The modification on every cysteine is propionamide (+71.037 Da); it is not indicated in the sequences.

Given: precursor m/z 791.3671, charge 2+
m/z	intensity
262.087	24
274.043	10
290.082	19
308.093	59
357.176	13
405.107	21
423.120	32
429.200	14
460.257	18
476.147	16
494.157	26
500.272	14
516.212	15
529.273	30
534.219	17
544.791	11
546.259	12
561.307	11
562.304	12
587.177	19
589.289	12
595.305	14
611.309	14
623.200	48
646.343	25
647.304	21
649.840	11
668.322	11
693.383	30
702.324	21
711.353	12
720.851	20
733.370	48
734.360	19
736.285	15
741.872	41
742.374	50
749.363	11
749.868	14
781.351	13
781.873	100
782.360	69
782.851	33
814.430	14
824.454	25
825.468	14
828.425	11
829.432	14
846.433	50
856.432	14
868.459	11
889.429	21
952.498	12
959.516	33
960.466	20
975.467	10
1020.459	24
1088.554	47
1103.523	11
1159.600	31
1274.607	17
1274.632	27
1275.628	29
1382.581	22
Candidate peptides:
* AKPYEGSILEADCD | 0.99
Theoretical neutral mass: 1580.7028 Da; Precursor error: +10.6 ppm; Matched intensity: 44%; Backbone bonds with an ion: 7 of 13; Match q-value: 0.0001; Peptide ends: one end was not made by the enzyme; Residues whose order the peaks leave open: A1-K2, P3-Y4, E5-I8, C13-D14
Matched peaks: [(308.093, "y2"), (423.120, "y3"), (494.157, "y4"), (623.200, "y5"), (736.285, "y6"), (1382.581, "y12"), (460.257, "b4"), (846.433, "b8"), (959.516, "b9"), (1088.554, "b10"), (544.791, "b10++"), (1159.600, "b11"), (1274.632, "b12"), (290.082, "y2-H2O"), (405.107, "y3-H2O"), (476.147, "y4-H2O"), (828.425, "b8-H2O"), (782.360, "parent-H2O++"), (782.851, "parent-NH3++"), (429.200, "internal-LEAD"), (534.219, "internal-PYEGS"), (647.304, "internal-PYEGSI"), (1275.628, "b12 iso1")]

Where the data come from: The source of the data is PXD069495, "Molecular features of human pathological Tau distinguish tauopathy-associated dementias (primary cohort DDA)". Sample from Homo sapiens. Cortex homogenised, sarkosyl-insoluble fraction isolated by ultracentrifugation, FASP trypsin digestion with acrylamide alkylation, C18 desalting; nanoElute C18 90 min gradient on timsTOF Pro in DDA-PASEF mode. The sample: material: cerebral cortex; clinical group: Alzheimer disease; extract: sarkosyl-insoluble fraction. Protease: trypsin. The instrument used was timsTOF Pro.